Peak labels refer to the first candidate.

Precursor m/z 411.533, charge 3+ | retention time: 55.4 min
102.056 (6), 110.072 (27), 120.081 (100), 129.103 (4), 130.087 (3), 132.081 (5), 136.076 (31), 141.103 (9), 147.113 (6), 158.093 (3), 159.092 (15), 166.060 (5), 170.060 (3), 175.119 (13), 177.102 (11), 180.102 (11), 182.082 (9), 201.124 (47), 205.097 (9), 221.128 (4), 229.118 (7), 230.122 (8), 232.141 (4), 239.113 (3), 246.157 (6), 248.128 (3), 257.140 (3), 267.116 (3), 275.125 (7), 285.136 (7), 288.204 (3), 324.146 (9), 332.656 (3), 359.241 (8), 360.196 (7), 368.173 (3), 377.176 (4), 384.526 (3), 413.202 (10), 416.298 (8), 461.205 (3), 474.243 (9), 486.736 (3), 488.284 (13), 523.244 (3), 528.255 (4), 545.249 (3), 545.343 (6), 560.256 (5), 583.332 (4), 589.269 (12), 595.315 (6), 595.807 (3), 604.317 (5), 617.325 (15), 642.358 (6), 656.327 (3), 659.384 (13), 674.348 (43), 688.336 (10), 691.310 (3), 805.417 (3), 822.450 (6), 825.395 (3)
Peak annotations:
mz,ion
175.119,y1 +R
232.141,y2 +G
360.196,y4 +GA
474.243,y5 +N
589.269,y6 +D
688.336,y7 +V
825.395,y8 +H
413.202,y8++
486.736,y9++ +F
560.256,y10++ +M[Oxidation]
545.249,b4
158.093,y1-NH3
528.255,y10-CH4SO++
110.072,immonium H
120.081,immonium F
Best hit: LM[Oxidation]FHVDNGAGR (0.99)
PTMs: oxidation on M2
Monoisotopic mass: 1231.5768 Da
Cleavages seen: 9 of 10
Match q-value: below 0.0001
Taxon: Homo sapiens
Order not shown by the fragments: G8-A9
Looks chimeric with: FGEEIAR [z=2] - b2 205.097, y2 246.157, y3 359.241, y4 488.284, y5 617.325, y6 674.348

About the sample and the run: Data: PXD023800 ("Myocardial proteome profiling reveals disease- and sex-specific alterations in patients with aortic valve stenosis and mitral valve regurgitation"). The sample was prepared from Homo sapiens. Sample details: run type: pooled QC; method: Q Exactive HF-X, label-free data-dependent acquisition, unfractionated. Enzymatic digestion was performed using trypsin. Fragmentation | HCD.